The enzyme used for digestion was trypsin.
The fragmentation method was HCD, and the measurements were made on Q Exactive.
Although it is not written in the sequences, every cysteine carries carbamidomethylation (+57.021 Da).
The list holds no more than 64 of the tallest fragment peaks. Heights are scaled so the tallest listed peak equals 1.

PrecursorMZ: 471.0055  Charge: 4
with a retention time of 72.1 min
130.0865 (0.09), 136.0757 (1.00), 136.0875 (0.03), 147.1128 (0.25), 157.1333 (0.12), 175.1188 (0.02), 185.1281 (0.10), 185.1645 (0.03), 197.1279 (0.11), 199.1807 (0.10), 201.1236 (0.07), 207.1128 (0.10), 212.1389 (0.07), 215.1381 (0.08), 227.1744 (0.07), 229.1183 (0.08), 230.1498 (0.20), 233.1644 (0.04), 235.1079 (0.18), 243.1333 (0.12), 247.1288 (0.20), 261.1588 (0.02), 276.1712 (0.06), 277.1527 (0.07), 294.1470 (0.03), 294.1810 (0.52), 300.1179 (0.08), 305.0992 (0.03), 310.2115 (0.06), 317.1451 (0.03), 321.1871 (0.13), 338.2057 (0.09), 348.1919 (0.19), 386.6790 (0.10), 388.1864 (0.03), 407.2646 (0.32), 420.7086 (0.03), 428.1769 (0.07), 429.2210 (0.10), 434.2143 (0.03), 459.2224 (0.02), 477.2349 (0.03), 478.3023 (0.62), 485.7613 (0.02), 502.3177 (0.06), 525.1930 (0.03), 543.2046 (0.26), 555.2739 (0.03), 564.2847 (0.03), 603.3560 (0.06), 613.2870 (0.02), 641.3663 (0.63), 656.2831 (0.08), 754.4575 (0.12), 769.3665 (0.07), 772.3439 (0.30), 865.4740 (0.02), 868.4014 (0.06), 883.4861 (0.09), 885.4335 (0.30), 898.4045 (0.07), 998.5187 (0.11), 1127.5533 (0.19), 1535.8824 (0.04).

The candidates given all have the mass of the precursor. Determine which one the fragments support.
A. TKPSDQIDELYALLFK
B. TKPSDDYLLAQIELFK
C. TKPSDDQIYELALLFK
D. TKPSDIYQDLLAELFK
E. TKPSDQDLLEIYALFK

TKPSDQDLLEIYALFK, listed as E.

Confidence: 99%
Ions assigned:
147.1128  y_1
294.1810  y_2
407.2646  y_3
478.3023  y_4
641.3663  y_5
321.1871  y_5^2
754.4575  y_6
883.4861  y_7
230.1498  b_2
772.3439  b_7
386.6790  b_7^2
885.4335  b_8
998.5187  b_9
1127.5533  b_10
564.2847  b_10^2
130.0865  y_1-NH3
276.1712  y_2-H2O
277.1527  y_2-NH3
865.4740  y_7-H2O
212.1389  b_2-H2O
868.4014  b_8-NH3
434.2143  b_8-H2O^2
555.2739  b_10-H2O^2
157.1333  internal AL-CO
185.1281  internal AL
199.1807  internal LL-CO
201.1236  internal DL-CO
207.1128  internal YA-CO
215.1381  internal LE-CO
227.1744  internal LL
229.1183  internal DL
233.1644  internal LF-CO
235.1079  internal YA
243.1333  internal LE
261.1588  internal LF
300.1179  internal PSD
348.1919  internal IYA
428.1769  internal PSDQ
477.2349  internal EIYA
543.2046  internal PSDQD
136.0757  imm. Y